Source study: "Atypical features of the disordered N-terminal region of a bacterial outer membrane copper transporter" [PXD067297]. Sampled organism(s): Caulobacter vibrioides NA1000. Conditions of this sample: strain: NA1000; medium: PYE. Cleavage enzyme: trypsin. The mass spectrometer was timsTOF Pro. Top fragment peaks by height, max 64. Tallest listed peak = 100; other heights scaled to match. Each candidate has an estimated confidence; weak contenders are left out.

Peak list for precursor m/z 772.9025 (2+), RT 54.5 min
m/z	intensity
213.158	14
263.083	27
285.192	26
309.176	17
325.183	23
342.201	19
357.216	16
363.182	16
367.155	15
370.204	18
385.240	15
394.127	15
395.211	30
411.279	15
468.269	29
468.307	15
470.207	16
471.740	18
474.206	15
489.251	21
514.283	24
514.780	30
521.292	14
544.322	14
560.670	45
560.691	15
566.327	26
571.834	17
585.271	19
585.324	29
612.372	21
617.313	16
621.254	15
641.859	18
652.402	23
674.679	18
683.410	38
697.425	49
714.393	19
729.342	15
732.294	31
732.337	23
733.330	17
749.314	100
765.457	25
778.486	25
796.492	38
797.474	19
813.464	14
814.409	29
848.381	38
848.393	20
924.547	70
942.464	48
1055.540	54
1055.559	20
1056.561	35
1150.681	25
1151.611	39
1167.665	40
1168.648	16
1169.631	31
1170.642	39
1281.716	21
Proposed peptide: LTAAGAVLVGALNMDE
Conf.: fairly high
Not ruled out: none
Precursor mass error: -0.7 ppm | Share of listed intensity explained: 27% | Bond coverage: 6 of 15 | From protein: AtzE family amidohydrolase (CCNA_02696, A0A0H3CAH9) | Termini: one end was not made by the enzyme | Residues whose order the peaks leave open: L1-A4, G5-L8, G10-A11, L12-N13, D15-E16
Peak labels:
  263.083 y2
  357.216 b4
  394.127 y3
  566.327 b7-H2O
  621.254 y5
  697.425 b8
  732.294 y7-NH3
  749.314 y7
  778.486 b9-H2O
  796.492 b9
  848.381 y8
  924.547 b11